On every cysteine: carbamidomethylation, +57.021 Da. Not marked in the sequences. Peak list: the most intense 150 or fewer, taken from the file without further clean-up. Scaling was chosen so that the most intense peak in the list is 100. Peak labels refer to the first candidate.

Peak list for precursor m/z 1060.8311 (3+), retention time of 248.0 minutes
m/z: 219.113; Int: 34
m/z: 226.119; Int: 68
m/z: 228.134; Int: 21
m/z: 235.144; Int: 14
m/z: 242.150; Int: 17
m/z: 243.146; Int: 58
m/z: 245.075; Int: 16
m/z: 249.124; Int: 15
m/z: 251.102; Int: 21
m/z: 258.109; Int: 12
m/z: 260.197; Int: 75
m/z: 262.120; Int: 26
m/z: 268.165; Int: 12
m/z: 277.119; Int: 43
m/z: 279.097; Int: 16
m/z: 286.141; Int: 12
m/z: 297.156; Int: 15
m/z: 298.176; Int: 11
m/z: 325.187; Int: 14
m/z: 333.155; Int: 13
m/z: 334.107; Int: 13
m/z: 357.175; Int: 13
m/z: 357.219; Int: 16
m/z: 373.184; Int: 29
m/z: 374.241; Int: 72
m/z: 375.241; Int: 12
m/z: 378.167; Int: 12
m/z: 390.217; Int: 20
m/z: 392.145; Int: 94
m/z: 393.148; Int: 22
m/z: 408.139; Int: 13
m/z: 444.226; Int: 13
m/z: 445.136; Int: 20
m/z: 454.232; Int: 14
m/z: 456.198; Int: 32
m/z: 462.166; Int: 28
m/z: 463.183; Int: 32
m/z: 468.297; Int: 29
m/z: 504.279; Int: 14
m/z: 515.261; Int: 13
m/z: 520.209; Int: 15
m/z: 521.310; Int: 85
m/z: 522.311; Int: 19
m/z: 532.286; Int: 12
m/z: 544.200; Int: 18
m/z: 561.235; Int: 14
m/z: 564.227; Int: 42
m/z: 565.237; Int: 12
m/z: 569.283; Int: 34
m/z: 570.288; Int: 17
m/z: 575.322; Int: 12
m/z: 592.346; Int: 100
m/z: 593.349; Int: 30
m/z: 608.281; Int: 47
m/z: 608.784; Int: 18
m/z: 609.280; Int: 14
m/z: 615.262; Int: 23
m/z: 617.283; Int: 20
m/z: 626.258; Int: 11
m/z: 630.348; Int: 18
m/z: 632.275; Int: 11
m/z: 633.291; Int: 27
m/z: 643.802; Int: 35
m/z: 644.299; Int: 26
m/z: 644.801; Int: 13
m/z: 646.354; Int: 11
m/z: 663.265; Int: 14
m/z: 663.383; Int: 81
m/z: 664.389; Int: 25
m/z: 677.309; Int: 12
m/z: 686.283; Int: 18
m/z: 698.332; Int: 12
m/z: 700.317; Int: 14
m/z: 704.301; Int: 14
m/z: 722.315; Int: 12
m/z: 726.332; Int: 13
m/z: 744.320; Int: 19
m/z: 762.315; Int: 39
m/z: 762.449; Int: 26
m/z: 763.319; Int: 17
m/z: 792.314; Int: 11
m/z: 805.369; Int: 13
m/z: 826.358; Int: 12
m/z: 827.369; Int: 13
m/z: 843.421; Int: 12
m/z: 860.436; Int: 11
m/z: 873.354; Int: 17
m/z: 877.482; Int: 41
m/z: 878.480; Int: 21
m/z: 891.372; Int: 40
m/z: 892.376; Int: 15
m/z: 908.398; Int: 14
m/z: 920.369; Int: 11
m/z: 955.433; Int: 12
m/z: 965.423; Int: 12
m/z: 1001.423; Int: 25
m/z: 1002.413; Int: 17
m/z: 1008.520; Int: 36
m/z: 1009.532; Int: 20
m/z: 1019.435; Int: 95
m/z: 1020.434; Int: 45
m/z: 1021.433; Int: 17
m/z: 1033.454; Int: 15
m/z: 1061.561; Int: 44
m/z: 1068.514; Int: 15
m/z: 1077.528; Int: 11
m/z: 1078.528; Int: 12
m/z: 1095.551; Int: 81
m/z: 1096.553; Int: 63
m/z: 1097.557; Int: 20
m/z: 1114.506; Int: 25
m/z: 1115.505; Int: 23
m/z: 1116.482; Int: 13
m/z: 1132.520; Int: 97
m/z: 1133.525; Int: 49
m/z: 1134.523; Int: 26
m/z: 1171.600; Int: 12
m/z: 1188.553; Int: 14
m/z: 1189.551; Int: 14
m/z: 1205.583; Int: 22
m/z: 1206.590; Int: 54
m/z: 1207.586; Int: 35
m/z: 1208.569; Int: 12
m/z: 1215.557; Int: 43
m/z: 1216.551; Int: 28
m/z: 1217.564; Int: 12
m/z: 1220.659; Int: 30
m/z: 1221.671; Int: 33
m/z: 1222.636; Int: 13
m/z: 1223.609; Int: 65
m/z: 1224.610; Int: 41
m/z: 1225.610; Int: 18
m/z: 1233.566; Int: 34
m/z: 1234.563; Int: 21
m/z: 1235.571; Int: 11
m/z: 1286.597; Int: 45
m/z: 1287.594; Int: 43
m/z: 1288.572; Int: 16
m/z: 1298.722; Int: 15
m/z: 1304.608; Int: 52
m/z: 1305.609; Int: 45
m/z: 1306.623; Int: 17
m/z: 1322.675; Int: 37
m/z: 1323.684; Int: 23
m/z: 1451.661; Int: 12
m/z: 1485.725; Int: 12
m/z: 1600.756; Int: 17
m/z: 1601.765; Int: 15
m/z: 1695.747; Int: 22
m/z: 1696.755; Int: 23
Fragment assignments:
  260.197 y2
  374.241 y3
  521.310 y4
  592.346 y5
  663.383 y6
  762.449 y7
  877.482 y8
  1008.520 y9
  1095.551 y10
  1223.609 y11
  1322.675 y12
  1485.725 y13
  1600.756 y14
  520.209 b5
  633.291 b6
  891.372 b8
  1019.435 b9
  1132.520 b10
  1233.566 b11
  1304.608 b12
  1451.661 b13
  1695.747 b15
  504.279 y4-NH3
  575.322 y5-NH3
  646.354 y6-NH3
  1077.528 y10-H2O
  1078.528 y10-NH3
  1205.583 y11-H2O
  1206.590 y11-NH3
  698.332 b7-CH4SO
  744.320 b7-H2O
  873.354 b8-H2O
  955.433 b9-CH4SO
  1001.423 b9-H2O
  1002.413 b9-NH3
  1068.514 b10-CH4SO
  1114.506 b10-H2O
  1215.557 b11-H2O
  1286.597 b12-H2O
  219.113 int(AF)
  228.134 int(VQ)
  242.150 int(QI)
  243.146 int(NK)
  245.075 int(ED)
  249.124 int(FE-CO)
  251.102 int(DY-CO)
  258.109 int(EQ)
  262.120 int(FN)
  277.119 int(FE)
  279.097 int(DY)
  286.141 int(DVA)
  333.155 int(AFN)
  334.107 int(SMD)
  357.175 int(DVAA)
  378.167 int(DYV)
  392.145 int(FED)
  408.139 int(EDY)
  462.166 int(QSMD)
  463.183 int(AFED)
  375.241 y3 13C
  393.148 int(FED) 13C
  522.311 y4 13C
  593.349 y5 13C
  664.389 y6 13C
  878.480 y8 13C
  892.376 b8 13C
  1020.434 b9 13C
  1021.433 b9 13C2
  1096.553 y10 13C
  1097.557 y10 13C2
  1115.505 b10-H2O 13C
  1133.525 b10 13C
  1134.523 b10 13C2
  1207.586 y11-NH3 13C
  1216.551 b11-H2O 13C
  1217.564 b11-H2O 13C2
  1224.610 y11 13C
  1225.610 y11 13C2
  1234.563 b11 13C
  1235.571 b11 13C2
  1287.594 b12-H2O 13C
  1305.609 b12 13C
  1306.623 b12 13C2
  1323.684 y12 13C
  1601.765 y14 13C
  1696.755 b15 13C
Ranked matches: {"VGTDM(ox)LEEQITAFEDYVQSMDVAAFNKI": "near certain"}
Error: +1.1 ppm; Share of listed intensity explained: 69%; Source protein: Elongation factor 1-beta (EEF1B2, P24534); Location: 198-225; Taxon: Homo sapiens; Precursor neutral mass: 3179.471 Da; Order not fixed by the main ion series: V1-M5, K27-I28

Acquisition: The sample was sourced from Homo sapiens. Fragmentation technique: HCD.